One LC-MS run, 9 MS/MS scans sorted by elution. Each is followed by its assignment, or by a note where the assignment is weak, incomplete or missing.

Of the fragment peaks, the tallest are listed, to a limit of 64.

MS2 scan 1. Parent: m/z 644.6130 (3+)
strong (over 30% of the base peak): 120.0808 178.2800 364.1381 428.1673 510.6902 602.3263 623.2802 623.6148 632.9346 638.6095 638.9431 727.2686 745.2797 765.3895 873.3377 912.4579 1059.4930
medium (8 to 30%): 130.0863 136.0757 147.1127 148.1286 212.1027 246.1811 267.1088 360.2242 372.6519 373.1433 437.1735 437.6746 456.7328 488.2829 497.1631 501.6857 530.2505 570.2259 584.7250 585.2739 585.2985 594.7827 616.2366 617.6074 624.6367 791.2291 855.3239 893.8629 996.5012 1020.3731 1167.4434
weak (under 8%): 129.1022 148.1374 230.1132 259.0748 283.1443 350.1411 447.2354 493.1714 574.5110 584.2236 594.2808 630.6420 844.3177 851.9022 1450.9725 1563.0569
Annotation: 120.0808 imm F | 129.1022 y(1)-H2O | 130.0863 y(1)-NH3 | 136.0757 imm Y | 147.1127 y(1) | 212.1027 int TQ-H2O | 230.1132 int TQ | 246.1811 y(2) | 267.1088 b(2) | 360.2242 y(3) | 364.1381 b(6)-H2O++ | 373.1433 b(6)++ | 428.1673 b(7)-H2O++ | 437.1735 b(7)++ | 437.6746 b(7)++ isotope | 456.7328 y(7)++ | 488.2829 y(4) | 497.1631 b(4) | 501.6857 b(8)-H2O++ | 510.6902 b(8)++ | 530.2505 y(8)++ | 584.2236 b(9)++ | 584.7250 b(9)++ isotope | 585.2985 y(5)-NH3 | 594.2808 y(9)++ | 594.7827 y(9)++ isotope | 602.3263 y(5) | 623.2802 p-CH4SO+++ | 623.6148 p-CH4SO+++ isotope | 638.6095 p-H2O+++ | 638.9431 p-NH3+++ | 727.2686 b(6)-H2O | 745.2797 b(6) | 765.3895 y(6) | 855.3239 b(7)-H2O | 873.3377 b(7) | 912.4579 y(7) | 1020.3731 b(8) | 1059.4930 y(8) | 1167.4434 b(9)
Rank 1: HEDDFTQM(ox)FYNQNVK
Probability: 99%
Not ruled out: none found

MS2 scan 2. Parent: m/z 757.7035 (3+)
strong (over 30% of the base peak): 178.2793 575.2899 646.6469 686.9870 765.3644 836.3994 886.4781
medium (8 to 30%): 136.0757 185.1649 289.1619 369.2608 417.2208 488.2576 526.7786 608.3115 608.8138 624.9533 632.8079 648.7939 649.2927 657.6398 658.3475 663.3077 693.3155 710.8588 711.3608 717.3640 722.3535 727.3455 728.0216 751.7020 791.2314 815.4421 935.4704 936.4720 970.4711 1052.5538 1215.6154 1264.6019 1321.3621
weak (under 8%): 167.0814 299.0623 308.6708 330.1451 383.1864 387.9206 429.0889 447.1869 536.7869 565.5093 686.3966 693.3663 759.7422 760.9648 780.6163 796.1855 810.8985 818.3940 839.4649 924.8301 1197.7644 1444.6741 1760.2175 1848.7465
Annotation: -
Rank 1: no reliable match

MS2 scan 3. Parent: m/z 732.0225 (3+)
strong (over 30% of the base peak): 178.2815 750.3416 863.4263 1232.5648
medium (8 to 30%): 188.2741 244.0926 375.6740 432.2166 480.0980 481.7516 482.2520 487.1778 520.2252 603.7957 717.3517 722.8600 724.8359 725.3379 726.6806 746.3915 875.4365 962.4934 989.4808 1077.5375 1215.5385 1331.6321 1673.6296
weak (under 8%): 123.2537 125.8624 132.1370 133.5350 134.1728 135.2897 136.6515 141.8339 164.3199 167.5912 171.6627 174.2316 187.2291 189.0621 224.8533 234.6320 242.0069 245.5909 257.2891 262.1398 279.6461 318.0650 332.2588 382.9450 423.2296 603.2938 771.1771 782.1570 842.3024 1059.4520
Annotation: -
Rank 1: unidentified

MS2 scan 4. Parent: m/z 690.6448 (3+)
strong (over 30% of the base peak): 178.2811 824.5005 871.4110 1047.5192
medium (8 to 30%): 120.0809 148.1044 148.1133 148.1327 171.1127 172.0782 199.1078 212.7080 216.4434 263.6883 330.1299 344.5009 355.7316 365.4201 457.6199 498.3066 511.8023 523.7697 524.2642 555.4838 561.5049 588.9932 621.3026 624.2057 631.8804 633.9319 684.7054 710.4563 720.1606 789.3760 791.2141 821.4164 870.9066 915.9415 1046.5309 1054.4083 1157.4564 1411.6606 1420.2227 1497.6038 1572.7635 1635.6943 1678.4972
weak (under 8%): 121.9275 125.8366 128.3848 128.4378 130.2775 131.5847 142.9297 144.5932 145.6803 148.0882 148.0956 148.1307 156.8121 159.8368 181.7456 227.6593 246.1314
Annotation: 120.0809 imm F | 871.4110 y(7)
Rank 1: C[+71.0371]KAPEMSFFSDAMLMYK
Probability: 50%
Not ruled out: anything else (prob. 50%)

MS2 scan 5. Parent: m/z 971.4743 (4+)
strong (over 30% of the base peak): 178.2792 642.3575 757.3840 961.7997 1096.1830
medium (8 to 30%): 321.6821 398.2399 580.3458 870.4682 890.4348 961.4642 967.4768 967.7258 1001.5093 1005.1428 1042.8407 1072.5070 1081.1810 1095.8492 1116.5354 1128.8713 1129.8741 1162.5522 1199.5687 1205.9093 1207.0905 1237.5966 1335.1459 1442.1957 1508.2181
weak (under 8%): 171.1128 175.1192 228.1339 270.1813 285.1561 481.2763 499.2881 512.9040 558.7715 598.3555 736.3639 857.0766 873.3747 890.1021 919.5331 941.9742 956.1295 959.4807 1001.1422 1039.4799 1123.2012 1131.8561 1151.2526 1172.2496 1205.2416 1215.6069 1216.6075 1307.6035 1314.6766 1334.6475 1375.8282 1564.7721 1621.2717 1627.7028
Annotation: 171.1128 b(2) | 175.1192 y(1) | 228.1339 int VQ | 270.1813 b(3) | 285.1561 int GVQ | 321.6821 y(5)++ | 398.2399 b(4) | 481.2763 b(5)-H2O | 499.2881 b(5) | 558.7715 y(9)++ | 580.3458 b(6)-H2O | 598.3555 b(6) | 642.3575 y(5) | 757.3840 y(6) | 857.0766 b(24)+++ | 870.4682 y(7) | 890.1021 b(25)+++ | 890.4348 b(25)+++ isotope | 961.4642 b(27)+++ | 961.7997 b(27)+++ isotope | 1001.5093 y(8) | 1005.1428 b(28)+++ | 1042.8407 b(29)+++ | 1081.1810 b(30)+++ | 1095.8492 y(29)+++ | 1096.1830 y(29)+++ isotope | 1116.5354 y(9) | 1128.8713 y(30)+++ | 1162.5522 y(31)+++ | 1205.2416 y(32)+++ | 1207.0905 y(21)++ | 1215.6069 y(10) | 1216.6075 y(10) isotope | 1314.6766 y(11) | 1334.6475 b(25)++ | 1335.1459 b(25)++ isotope | 1564.7721 y(13) | 1621.2717 b(30)++
Rank 1: LGVQTVAVDSYEHAPAMQVAHNSYVVDMLDPEQIR
Probability: 90%
Not ruled out: none found

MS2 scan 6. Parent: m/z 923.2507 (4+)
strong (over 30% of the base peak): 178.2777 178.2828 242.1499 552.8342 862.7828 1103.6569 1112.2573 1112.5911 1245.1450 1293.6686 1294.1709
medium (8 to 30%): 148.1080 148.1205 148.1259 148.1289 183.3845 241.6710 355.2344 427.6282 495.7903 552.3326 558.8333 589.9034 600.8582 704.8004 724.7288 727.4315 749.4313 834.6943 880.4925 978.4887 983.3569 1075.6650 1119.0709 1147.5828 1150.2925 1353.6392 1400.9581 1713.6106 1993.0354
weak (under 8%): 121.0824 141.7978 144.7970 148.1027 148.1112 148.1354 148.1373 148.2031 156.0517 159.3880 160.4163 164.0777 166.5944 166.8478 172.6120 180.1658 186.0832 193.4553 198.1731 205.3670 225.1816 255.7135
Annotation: -
Rank 1: unassigned

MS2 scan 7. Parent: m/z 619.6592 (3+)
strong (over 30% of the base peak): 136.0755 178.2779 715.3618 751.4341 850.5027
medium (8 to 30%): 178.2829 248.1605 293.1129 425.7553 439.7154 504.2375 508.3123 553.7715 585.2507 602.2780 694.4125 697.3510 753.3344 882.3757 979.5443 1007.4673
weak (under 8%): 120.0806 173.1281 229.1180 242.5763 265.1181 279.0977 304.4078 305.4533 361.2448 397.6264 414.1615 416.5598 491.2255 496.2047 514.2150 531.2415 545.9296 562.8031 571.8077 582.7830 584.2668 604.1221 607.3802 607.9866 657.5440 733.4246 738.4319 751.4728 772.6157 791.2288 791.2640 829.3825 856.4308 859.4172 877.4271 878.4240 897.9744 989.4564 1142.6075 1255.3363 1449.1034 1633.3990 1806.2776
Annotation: 120.0806 imm F | 136.0755 imm Y | 229.1180 int EV | 248.1605 y(2) | 265.1181 int YE-CO | 293.1129 int YE | 361.2448 y(3) | 414.1615 b(4)-H2O | 425.7553 y(8)++ | 508.3123 y(4) | 514.2150 b(5)-NH3 | 531.2415 b(5) | 562.8031 y(10)-H2O++ | 571.8077 y(10)++ | 584.2668 b(6)-H2O | 585.2507 b(6)-NH3 | 602.2780 b(6) | 607.3802 y(5) | 694.4125 y(6) | 697.3510 b(7)-H2O | 715.3618 b(7) | 733.4246 y(7)-H2O | 751.4341 y(7) | 850.5027 y(8) | 878.4240 b(8) | 979.5443 y(9) | 989.4564 b(9)-H2O | 1007.4673 b(9) | 1142.6075 y(10)
Rank 1: QTDSVALYEVGSVFLTK
Probability: 99%
Not ruled out: none found

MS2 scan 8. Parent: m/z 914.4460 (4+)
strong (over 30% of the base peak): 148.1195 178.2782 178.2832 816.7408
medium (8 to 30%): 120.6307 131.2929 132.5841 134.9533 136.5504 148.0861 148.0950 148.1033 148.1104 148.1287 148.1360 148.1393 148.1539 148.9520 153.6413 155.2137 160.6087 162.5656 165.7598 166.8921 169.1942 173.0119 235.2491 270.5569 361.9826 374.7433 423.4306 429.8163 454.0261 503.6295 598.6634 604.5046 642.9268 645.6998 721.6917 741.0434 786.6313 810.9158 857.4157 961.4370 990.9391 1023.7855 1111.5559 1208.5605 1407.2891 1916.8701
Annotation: -
Rank 1: unidentified

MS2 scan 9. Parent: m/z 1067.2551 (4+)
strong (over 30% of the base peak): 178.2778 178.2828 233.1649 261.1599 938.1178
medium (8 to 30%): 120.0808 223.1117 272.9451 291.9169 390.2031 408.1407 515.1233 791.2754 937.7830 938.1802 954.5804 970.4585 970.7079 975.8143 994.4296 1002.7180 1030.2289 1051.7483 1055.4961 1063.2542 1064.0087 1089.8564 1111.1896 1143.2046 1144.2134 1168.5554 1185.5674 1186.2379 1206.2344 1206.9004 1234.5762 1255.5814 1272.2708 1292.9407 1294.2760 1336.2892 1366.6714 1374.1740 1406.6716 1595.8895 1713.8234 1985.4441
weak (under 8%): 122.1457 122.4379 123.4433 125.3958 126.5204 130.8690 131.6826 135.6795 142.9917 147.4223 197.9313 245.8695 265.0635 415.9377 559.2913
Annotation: -
Rank 1: none found

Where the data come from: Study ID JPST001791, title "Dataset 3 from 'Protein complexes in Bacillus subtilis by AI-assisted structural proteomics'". Organism(s): Bacillus subtilis subsp. subtilis str. 168. The sample: strain: 168; material: cells, soluble proteome; treatment: in-cell crosslinking with DSSO; extract: crosslinked peptides enriched by cation exchange and size exclusion chromatography. The peptides come from proteins digested with trypsin. These spectra were measured on Orbitrap Fusion Lumos.